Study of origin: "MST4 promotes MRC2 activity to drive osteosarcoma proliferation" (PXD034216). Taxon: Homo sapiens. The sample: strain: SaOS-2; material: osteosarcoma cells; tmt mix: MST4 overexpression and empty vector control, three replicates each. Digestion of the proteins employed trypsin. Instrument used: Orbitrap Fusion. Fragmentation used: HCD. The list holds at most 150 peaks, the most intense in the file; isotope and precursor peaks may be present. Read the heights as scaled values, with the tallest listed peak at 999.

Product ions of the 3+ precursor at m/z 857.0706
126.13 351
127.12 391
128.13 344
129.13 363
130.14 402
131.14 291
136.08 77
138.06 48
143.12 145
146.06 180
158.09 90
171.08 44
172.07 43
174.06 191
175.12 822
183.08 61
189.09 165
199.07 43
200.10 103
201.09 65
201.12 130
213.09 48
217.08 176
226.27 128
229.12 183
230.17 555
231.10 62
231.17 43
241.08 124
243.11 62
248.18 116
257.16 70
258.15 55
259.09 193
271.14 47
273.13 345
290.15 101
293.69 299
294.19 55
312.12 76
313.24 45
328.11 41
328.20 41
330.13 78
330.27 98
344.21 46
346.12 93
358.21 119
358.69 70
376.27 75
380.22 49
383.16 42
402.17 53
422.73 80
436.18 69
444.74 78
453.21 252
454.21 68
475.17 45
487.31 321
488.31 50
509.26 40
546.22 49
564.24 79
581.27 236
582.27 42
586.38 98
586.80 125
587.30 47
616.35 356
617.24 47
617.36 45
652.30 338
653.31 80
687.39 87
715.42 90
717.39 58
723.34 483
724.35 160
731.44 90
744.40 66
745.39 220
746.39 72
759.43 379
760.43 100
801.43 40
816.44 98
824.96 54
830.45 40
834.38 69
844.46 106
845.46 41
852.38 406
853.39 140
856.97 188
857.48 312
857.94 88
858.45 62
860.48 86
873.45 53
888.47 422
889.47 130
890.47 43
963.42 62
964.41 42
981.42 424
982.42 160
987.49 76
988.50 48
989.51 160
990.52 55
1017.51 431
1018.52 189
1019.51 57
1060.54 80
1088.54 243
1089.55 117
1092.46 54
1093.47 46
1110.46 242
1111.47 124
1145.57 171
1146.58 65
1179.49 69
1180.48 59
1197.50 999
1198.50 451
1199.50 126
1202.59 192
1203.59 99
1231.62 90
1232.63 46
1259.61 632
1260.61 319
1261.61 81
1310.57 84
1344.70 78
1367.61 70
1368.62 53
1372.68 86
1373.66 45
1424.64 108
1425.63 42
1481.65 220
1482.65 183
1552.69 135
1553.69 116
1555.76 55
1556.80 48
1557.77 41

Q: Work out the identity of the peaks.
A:
175.12 y1 +R
290.15 y2 +D
453.21 y3 +Y
581.27 y4 +Q
652.30 y5 +A
723.34 y6 +A
852.38 y7 +E
981.42 y8 +E
1110.46 y9 +E
1197.50 y10 +S
1367.61 y12 +GI
1481.65 y14 +GG
1552.69 y15 +A
174.06 b1 +[Acetyl]-M
273.13 b2 +V
402.17 b3 +E
759.43 b4 +K[TMT6plex]
380.22 b4^2
888.47 b5 +E
444.74 b5^2
1017.51 b6 +E
509.26 b6^2
1088.54 b7 +A
1145.57 b8 +G
1202.59 b9 +G
1259.61 b10 +G
158.09 y1-17
436.18 y3-17
564.24 y4-17
963.42 y8-18
964.41 y8-17
1092.46 y9-18
1179.49 y10-18
1180.48 y10-17
146.06 a1
989.51 a6
1231.62 a10
172.07 GGG internal
183.08 EA-18 internal
189.09 SE-28 internal
199.07 SE-18 internal
200.10 AQ internal
201.09 EA internal
201.12 IS internal
217.08 SE internal
229.12 VE internal
231.10 EE-28 internal
241.08 EE-18 internal
243.11 AGGG internal
258.15 GIS internal
259.09 EE internal
271.14 AAQ internal
312.12 EEA-18 internal
328.11 SEE-18 internal
330.13 EEA internal
346.12 SEE internal
475.17 SEEE internal
487.31 EK[TMT6plex] internal
586.38 VEK[TMT6plex] internal
616.35 EK[TMT6plex]E internal
687.39 K[TMT6plex]EEA internal
715.42 VEK[TMT6plex]E internal
745.39 EK[TMT6plex]EE internal
136.08 imm Y
230.17 cleaved tag
126.13 reporter
127.12 reporter
128.13 reporter
129.13 reporter
130.14 reporter
131.14 reporter
231.17 cleaved tag M+1
454.21 y3 M+1
488.31 EK[TMT6plex] internal M+1
582.27 y4 M+1
617.36 EK[TMT6plex]E internal M+1
653.31 y5 M+1
724.35 y6 M+1
746.39 EK[TMT6plex]EE internal M+1
760.43 b4 M+1
853.39 y7 M+1
889.47 b5 M+1
890.47 b5 M+2
982.42 y8 M+1
990.52 a6 M+1
1018.52 b6 M+1
1089.55 b7 M+1
1093.47 y9-18 M+1
1111.47 y9 M+1
1146.58 b8 M+1
1198.50 y10 M+1
1199.50 y10 M+2
1203.59 b9 M+1
1232.63 a10 M+1
1260.61 b10 M+1
1261.61 b10 M+2
1368.62 y12 M+1
1482.65 y14 M+1
1553.69 y15 M+1

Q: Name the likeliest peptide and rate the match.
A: {"[Acetyl]-MVEK[TMT6plex]EEAGGGISEEEAAQYDR": "99%"}

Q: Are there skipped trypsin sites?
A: 1 found, after K4.

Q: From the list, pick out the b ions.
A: b1, b2, b3, b4, b5, b6, b7, b8, b9 and b10.

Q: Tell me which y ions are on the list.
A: y1, y2, y3, y4, y5, y6, y7, y8, y9, y10, y12, y14 and y15.

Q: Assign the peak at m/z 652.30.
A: At m/z 652.30 the ion is y5, which denotes the last 5 residues (AQYDR), charge 1+.